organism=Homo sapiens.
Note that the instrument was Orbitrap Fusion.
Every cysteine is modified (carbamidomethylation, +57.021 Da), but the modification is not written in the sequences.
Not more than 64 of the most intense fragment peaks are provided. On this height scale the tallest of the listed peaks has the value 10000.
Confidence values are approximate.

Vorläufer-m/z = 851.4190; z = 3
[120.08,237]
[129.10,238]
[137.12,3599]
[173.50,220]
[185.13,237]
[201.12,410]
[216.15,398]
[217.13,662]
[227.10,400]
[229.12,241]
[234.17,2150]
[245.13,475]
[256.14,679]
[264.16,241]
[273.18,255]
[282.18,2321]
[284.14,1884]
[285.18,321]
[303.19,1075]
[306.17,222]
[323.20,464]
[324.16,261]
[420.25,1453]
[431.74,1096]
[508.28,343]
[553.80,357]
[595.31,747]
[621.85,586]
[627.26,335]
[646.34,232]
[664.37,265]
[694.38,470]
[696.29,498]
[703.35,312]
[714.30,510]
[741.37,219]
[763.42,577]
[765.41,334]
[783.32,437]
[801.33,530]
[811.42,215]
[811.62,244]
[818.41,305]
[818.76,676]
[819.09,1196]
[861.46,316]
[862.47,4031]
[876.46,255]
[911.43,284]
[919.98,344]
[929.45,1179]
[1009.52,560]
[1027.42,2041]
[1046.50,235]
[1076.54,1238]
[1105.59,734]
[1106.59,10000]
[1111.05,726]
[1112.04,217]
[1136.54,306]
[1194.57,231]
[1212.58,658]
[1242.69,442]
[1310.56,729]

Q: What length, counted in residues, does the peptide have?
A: Number of residues: 22.

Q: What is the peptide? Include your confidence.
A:
  K(+8.01)PS(+79.97)PSESPEPWK(+8.01)PFPAVSPEPR(+10.01) [near certain]

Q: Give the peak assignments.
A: imm F at 120.08 | y1 at 185.13 | internal PF-28 at 217.13 | internal PE at 227.10 | b2 at 234.17 | internal PF at 245.13 | internal PW-28 at 256.14 | y2 at 282.18 | internal PW at 284.14 | b3-98 at 303.19 | internal WK(+8.01) at 323.20 | internal PEP at 324.16 | internal PWK(+8.01) at 420.25 | y8^2+ at 431.74 | y4 at 508.28 | y10^2+ at 553.80 | y5 at 595.31 | y11^2+ at 621.85 | internal PSESPE at 627.26 | internal PEPWK(+8.01) at 646.34 | internal PWK(+8.01)PF at 664.37 | y6 at 694.38 | b6-18 at 696.29 | b7-98 at 703.35 | b6 at 714.30 | y13^2+ at 763.42 | y7 at 765.41 | b7-18 at 783.32 | b7 at 801.33 | precursor-98^3+ at 818.76 | precursor-98^3+ isotope at 819.09 | y8 at 862.47 | y15^2+ at 876.46 | y16^2+ at 919.98 | b9-98 at 929.45 | b9 at 1027.42 | y19^2+ at 1076.54 | y10 at 1106.59 | y20-98^2+ at 1111.05 | b11-98 at 1212.58 | y11 at 1242.69 | b11 at 1310.56

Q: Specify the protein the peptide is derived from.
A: Chromosome alignment-maintaining phosphoprotein 1 (CHAMP1, Q96JM3), residues 280 to 301.

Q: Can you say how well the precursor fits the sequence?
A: The computed m/z is 851.4192; the error is therefore -0.3 ppm.

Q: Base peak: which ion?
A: m/z 1106.59 = y10; the last 10 residues (PFPAVSPEPR), charge 1+.

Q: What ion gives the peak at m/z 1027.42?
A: Identity of m/z 1027.42: b9 - the first 9 residues (KPSPSESPE), charge 1+.